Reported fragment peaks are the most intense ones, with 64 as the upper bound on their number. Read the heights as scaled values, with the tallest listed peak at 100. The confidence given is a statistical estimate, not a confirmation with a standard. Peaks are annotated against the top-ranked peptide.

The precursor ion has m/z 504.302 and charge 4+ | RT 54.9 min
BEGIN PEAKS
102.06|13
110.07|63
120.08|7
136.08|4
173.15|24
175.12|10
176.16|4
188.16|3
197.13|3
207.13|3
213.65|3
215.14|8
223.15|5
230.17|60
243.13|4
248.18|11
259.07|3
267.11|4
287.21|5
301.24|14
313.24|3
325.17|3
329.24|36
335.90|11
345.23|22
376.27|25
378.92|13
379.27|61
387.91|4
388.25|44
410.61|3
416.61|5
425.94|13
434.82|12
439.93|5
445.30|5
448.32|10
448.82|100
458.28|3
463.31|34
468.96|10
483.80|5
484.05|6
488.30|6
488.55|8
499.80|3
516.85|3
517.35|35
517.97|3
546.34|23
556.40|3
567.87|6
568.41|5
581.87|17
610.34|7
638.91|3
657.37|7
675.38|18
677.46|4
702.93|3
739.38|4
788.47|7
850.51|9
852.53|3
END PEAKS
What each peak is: 376.27: y1 +K[TMT6plex], 463.31: y2 +S, 610.34: y3 +M[Oxidation], 739.38: y4 +E, 329.24: b1 +[TMT6plex]-V, 448.82: b4(2+) +PLK[TMT6plex], 517.35: b5(2+) +H, 345.23: b5(3+), 581.87: b6(2+) +E, 388.25: b6(3+), 425.94: b7(3+) +L, 702.93: b8(2+) +E, 468.96: b8(3+), 517.97: b9(3+) +M[Oxidation], 445.30: y2-H2O, 223.15: y2-H2O(2+), 546.34: y3-CH4SO, 675.38: y4-CH4SO, 788.47: y5-CH4SO, 301.24: a1, 488.30: p-CH4SO(4+), 499.80: p-H2O(4+), 215.14: internal EL-CO, 243.13: internal EL, 267.11: internal HE, 102.06: imm. E, 110.07: imm. H, 230.17: whole tag, 488.55: p-CH4SO(4+) iso1
Candidates: {"[TMT6plex]-VPLK[TMT6plex]HELEM[Oxidation]SK[TMT6plex]": "near certain"}
Modified residues: a TMT 6/10/11-plex tag on the N-terminus, a TMT 6/10/11-plex tag on K4, oxidation on M9 and a TMT 6/10/11-plex tag on K11
Molecular formula: C82[13C]12H159N18[15N]3O24S
Calculated mass: 2013.1901 Da
Intensity explained: 69%
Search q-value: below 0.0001

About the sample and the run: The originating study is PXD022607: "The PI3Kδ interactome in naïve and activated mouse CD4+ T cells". The sample comes from Mus musculus. The sample: material: CD4+ T cell blasts; extract: streptavidin affinity purification; mixed: p110δ-AviTag vs control pull-down, unstimulated vs TCR-stimulated. Digestion: trypsin. Tandem mass spectra were obtained on Q Exactive Plus by means of HCD fragmentation.